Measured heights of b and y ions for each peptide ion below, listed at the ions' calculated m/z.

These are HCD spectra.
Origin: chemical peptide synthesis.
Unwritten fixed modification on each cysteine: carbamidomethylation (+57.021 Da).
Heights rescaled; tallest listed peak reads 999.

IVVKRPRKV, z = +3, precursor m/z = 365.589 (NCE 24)
213.160	64	b2+
246.181	2	y2+
298.716	5	b5++
312.228	3	b3+
328.222	20	y5++
392.269	83	y6++
441.803	999	y7++
489.340	3	b8++
491.338	875	y8++
499.335	15	y4+

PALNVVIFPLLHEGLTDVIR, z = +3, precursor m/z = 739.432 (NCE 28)
169.097	390	b2+
175.119	563	y1+
282.181	260	b3+
387.271	95	y3+
396.224	142	b4+
495.293	372	b5+
520.280	286	y9++
594.361	111	b6+
681.891	488	y12++
755.425	485	y13++
773.452	253	y7+
811.967	424	y14++
861.501	999	y15++
902.494	303	y8+
911.035	243	y16++
968.057	342	y17++
1024.599	333	y18++
1039.553	379	y9+

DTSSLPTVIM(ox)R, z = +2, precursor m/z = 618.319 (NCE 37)
175.119	302	y1+
217.082	603	b2+
366.707	121	y6++
391.146	44	b4+
435.238	57	y3+
534.307	90	y4+
635.354	118	y5+
732.407	999	y6+
845.491	67	y7+
932.523	48	y8+
1019.555	42	y9+

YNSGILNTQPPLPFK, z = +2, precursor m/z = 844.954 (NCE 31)
147.113	67	y1+
278.114	183	b2+
294.181	50	y2+
365.146	56	b3+
391.234	422	y3+
422.167	69	b4+
504.318	21	y4+
535.251	55	b5+
601.371	78	y5+
648.335	11	b6+
698.424	999	y6+
826.482	40	y7+
863.426	18	b8+
927.530	136	y8+
991.484	18	b9+
1041.573	254	y9+
1154.657	349	y10+
1267.741	33	y11+
1324.762	71	y12+
1411.794	83	y13+

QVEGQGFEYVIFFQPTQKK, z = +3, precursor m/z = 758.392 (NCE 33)
147.113	178	y1+
228.134	239	b2+
275.208	84	y2+
403.266	86	y3+
414.198	81	b4+
504.314	67	y4+
512.285	146	y8++
568.827	103	y9++
601.367	999	y5+
618.361	62	y10++
699.893	106	y11++
729.425	88	y6+
866.459	244	y14++
875.389	177	b8+
876.494	566	y7+
958.999	130	y16++
1023.562	932	y8+
1038.453	130	b9+
1136.646	562	y9+
1235.715	152	y10+
1398.778	134	y11+
1527.821	80	y12+

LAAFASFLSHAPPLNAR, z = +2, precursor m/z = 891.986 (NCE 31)
175.119	32	y1+
185.128	96	b2+
246.156	25	y2+
256.166	154	b3+
360.199	31	y3+
403.234	49	b4+
438.246	25	y8++
473.283	11	y4+
474.271	25	b5+
481.762	12	y9++
538.304	21	y10++
561.303	32	b6+
570.336	79	y5+
611.838	35	y11++
655.354	61	y12++
655.848	7	b13++
667.389	999	y6+
690.873	63	y13++
708.372	60	b7+
738.426	386	y7+
764.407	81	y14++
799.926	69	y15++
821.456	27	b8+
835.444	35	y16++
875.485	302	y8+
908.488	21	b9+
962.517	474	y9+
1045.547	85	b10+
1075.601	263	y10+
1116.584	220	b11+
1213.636	11	b12+
1222.669	133	y11+
1309.701	254	y12+
1310.689	18	b13+
1380.738	159	y13+
1527.807	44	y14+
1598.844	20	y15+

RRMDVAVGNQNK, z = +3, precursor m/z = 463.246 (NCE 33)
147.113	430	y1+
157.108	31	b2++
261.156	147	y2+
280.142	999	b4++
280.643	214	y5++
313.210	27	b2+
329.676	70	b5++
330.177	37	y6++
365.195	398	b6++
365.696	136	y7++
414.729	404	b7++
415.230	162	y8++
443.240	552	b8++
444.250	41	b3+
500.261	879	b9++
559.277	116	b4+
560.279	175	y5+
564.291	520	b10++
621.312	157	b11++
659.347	72	y6+
729.382	54	b6+
730.384	55	y7+
829.453	83	y8+
885.472	32	b8+
999.515	59	b9+

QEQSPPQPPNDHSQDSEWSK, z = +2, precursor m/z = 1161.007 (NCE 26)
420.224	127	y3+
473.199	124	b4+
636.299	234	y5+
763.829	51	y13++
795.363	368	b7+
924.911	999	y16++
966.416	47	y8+
968.427	148	y17++
1032.456	86	y18++
1044.438	44	b18++
1087.954	41	b19++
1103.475	111	y9+
1526.651	401	y13+

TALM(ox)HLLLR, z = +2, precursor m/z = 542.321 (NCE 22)
173.092	191	b2+
175.119	177	y1+
286.176	140	b3+
288.203	125	y2+
326.219	27	y5++
399.736	196	y6++
401.287	206	y3+
433.212	162	b4+
456.278	999	y7++
491.797	202	y8++
514.371	172	y4+
570.270	85	b5+
651.430	393	y5+
683.354	145	b6+
796.439	92	b7+
798.465	227	y6+
909.523	107	b8+
911.549	137	y7+

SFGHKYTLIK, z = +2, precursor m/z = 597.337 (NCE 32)
147.113	999	y1+
235.108	194	b2+
260.197	430	y2+
292.129	44	b3+
373.281	79	y3+
411.201	56	b7++
429.188	287	b4+
451.777	368	y7++
467.743	322	b8++
474.329	112	y4+
480.287	623	y8++
524.285	98	b9++
553.821	230	y9++
557.283	235	b5+
637.392	324	y5+
720.346	153	b6+
765.487	382	y6+
821.394	198	b7+
902.546	96	y7+
934.478	541	b8+
959.567	331	y8+
1047.562	302	b9+

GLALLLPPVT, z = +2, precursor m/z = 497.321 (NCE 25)
120.066	259	y1+
171.113	111	b2+
219.134	46	y2+
242.150	191	b3+
355.234	140	b4+
413.239	999	y4+
468.318	376	b5+
526.324	74	y5+
581.402	206	b6+
874.576	122	b9+